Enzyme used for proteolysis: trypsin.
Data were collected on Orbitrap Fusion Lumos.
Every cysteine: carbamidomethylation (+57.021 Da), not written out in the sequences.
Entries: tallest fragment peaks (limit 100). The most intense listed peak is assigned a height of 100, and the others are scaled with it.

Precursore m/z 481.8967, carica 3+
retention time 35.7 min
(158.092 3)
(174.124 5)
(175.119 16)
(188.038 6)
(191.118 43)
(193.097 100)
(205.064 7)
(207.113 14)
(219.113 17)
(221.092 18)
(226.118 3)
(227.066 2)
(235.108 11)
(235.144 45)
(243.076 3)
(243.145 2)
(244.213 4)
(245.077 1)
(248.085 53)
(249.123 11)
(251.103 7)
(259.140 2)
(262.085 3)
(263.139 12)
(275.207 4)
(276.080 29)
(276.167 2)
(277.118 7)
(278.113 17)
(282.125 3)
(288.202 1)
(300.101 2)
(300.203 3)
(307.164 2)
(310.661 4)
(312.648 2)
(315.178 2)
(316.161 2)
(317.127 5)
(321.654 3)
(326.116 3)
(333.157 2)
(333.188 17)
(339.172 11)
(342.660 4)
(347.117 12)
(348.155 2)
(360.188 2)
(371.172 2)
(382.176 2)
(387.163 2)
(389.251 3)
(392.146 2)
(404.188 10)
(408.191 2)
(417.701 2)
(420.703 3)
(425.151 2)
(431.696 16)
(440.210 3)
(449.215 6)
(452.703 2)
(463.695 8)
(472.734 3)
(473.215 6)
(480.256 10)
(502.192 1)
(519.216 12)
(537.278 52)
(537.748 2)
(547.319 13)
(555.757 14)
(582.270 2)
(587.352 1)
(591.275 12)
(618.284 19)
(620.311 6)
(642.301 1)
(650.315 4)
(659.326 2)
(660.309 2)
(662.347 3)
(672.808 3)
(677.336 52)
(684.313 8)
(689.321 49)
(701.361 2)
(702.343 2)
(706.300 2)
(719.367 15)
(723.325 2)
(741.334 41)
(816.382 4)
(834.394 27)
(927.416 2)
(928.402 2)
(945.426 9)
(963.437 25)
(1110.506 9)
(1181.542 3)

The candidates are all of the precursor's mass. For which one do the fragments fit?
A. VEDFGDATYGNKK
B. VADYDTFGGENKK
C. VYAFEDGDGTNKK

C

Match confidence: confident, 99%
Peak assignments: 235.144: a2, 834.394: y8, 963.437: y9, 719.367: y7, 555.757: y10²⁺, 547.319: y5, 263.139: b2, 591.275: y11²⁺, 1110.506: y10, 945.426: y9-H2O, 473.215: y9-H2O²⁺, 816.382: y8-H2O, 275.207: y2, 389.251: y3, 662.347: y6, 672.808: y12²⁺, 1181.542: y11, 360.188: y7²⁺, 392.146: int. FED, 702.343: y7-NH3, 348.155: int. AFE, 417.701: y8²⁺, 316.161: b3-H2O, 382.176: int. YAF, 701.361: y7-H2O, 582.270: y11-H2O²⁺
Another precursor seems to contribute: GYGM[Oxidation]GFGTR (2+, m/z 481.21): 175.119: y1, 221.092: b2, 276.167: y2, 278.113: b3, 333.188: y3, 425.151: b4, 480.256: y4, 537.278: y5, 684.313: y6, 741.334: y7